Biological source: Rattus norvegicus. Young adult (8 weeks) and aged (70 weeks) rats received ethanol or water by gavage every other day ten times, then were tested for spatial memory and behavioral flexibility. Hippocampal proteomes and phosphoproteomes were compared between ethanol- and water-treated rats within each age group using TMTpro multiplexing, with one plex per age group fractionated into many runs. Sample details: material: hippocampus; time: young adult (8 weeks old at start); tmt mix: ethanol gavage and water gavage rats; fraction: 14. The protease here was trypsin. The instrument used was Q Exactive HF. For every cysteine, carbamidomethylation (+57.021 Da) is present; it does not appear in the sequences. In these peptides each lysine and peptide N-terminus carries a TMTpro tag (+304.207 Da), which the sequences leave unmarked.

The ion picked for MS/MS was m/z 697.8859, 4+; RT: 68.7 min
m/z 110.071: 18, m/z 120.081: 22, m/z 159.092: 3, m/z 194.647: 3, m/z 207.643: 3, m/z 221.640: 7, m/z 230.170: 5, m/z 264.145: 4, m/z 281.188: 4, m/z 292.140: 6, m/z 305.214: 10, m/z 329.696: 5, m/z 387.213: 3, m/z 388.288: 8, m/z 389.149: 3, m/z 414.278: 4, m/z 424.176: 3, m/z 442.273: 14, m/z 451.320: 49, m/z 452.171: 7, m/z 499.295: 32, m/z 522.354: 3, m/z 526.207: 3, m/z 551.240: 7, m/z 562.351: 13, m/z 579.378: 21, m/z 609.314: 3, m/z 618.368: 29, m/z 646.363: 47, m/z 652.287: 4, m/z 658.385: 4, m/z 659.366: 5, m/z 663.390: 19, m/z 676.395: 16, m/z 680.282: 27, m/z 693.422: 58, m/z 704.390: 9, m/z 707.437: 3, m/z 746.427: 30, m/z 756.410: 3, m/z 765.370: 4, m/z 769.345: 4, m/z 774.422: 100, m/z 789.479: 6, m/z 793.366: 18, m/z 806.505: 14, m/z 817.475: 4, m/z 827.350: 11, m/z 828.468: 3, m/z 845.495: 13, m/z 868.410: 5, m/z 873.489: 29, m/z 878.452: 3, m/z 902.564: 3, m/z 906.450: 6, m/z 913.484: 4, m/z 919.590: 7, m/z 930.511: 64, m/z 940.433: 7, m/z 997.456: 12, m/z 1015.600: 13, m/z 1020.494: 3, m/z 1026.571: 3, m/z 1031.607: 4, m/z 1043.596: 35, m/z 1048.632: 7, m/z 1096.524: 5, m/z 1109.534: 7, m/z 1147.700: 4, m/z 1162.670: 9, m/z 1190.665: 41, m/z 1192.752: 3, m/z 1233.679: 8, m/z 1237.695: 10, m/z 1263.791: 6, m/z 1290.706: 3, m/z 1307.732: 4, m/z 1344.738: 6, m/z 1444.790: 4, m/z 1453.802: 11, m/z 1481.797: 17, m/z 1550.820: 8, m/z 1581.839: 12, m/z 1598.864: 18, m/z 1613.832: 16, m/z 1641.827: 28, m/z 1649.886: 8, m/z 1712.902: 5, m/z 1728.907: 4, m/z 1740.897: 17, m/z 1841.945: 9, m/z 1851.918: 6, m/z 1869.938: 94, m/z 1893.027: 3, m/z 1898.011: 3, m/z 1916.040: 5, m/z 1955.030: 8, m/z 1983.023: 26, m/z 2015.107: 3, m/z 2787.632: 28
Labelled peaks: 451.320 y_1, 579.378 y_2, 693.422 y_3, 806.505 y_4, 919.590 y_5, 1048.632 y_6, 1147.700 y_7, 1307.732 y_8, 1444.790 y_9, 1598.864 y_11, 1916.040 y_14, 2015.107 y_15, 442.273 b_1, 221.640 b_1^2, 499.295 b_2, 646.363 b_3, 774.422 b_4, 873.489 b_5, 930.511 b_6, 1043.596 b_7, 1190.665 b_8, 1344.738 b_10, 1481.797 b_11, 1641.827 b_12, 1740.897 b_13, 1869.938 b_14, 1983.023 b_15, 562.351 y_2-17, 676.395 y_3-17, 789.479 y_4-17, 902.564 y_5-17, 1031.607 y_6-17, 1290.706 y_8-17, 1581.839 y_11-17, 1728.907 y_12-17, 1898.011 y_14-18, 756.410 b_4-18, 913.484 b_6-17, 1026.571 b_7-17, 1851.918 b_14-18, 414.278 a_1, 618.368 a_3, 746.427 a_4, 845.495 a_5, 1015.600 a_7, 1162.670 a_8, 1453.802 a_11, 1613.832 a_12, 1712.902 a_13, 1841.945 a_14, 1955.030 a_15, 292.140 int. PGH, 389.149 int. CVE, 452.171 int. PGHC, 526.207 int. HCVE, 551.240 int. PGHCV, 680.282 int. PGHCVE, 110.071 imm H, 120.081 imm F, 305.214 tag ion
Best match: HGFQVGLFPGHCVELINQK (very high, 99%)
Mods: only the fixed ones; Formula: C115[13C]14H200N30[15N]4O32S; Intensity explained: 81%; Bonds covered: 17 of 18; Source protein: Rho GTPase activating protein 32 (Arhgap32, A0ABK0LN08); Location: 329-347; Species: Rattus norvegicus